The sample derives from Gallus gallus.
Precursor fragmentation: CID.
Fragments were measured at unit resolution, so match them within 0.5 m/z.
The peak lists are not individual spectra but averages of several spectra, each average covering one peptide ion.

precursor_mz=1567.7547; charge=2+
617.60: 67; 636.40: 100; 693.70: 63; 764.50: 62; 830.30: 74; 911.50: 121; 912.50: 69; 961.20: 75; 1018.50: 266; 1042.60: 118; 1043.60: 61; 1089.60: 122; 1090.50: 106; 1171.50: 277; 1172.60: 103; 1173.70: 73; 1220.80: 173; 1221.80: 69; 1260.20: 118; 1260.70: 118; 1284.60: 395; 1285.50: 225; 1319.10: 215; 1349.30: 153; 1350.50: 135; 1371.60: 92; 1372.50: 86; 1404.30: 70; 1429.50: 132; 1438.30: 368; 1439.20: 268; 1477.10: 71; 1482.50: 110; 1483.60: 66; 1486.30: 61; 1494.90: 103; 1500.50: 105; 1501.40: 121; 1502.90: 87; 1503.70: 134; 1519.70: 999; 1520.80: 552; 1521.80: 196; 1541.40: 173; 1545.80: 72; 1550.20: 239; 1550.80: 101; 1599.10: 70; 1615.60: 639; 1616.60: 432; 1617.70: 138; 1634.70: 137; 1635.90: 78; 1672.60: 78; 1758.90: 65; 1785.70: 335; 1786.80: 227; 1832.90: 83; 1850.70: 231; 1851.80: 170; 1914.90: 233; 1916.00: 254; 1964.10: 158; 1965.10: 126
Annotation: {"636.40": "b6", "764.50": "b8", "911.50": "b9", "912.50": "b9 13C", "1018.50": "y10", "1042.60": "b10", "1043.60": "b10 13C", "1089.60": "y11", "1090.50": "y11 13C", "1171.50": "b11", "1172.60": "b11 13C", "1220.80": "y12", "1221.80": "y12 13C", "1284.60": "b12", "1285.50": "b12 13C", "1371.60": "b13", "1372.50": "b13 13C", "1438.30": "b28++", "1482.50": "b14-H2O", "1494.90": "b29++", "1500.50": "b14", "1501.40": "b14 13C", "1519.70": "y15", "1520.80": "y15 13C", "1615.60": "b15", "1616.60": "b15 13C", "1634.70": "y16", "1672.60": "b16", "1785.70": "b17", "1786.80": "b17 13C", "1832.90": "y18-H2O", "1850.70": "y18", "1851.80": "y18 13C", "1914.90": "b18", "1916.00": "b18 13C", "1964.10": "y19", "1965.10": "y19 13C"}
Peptide candidates:
- ISQAVHGAFMELSEDGIEMAGSTGVIEDIK - 0.99
Mods: none
Elemental formula: C134H216N34O48S2
Calculated mass: 3133.4948 Da
Matched intensity: 72%
Bond coverage: 16 of 29
Source protein: Ovalbumin-related protein X (SERPINB14C, P01013)
Protein's organism: Gallus gallus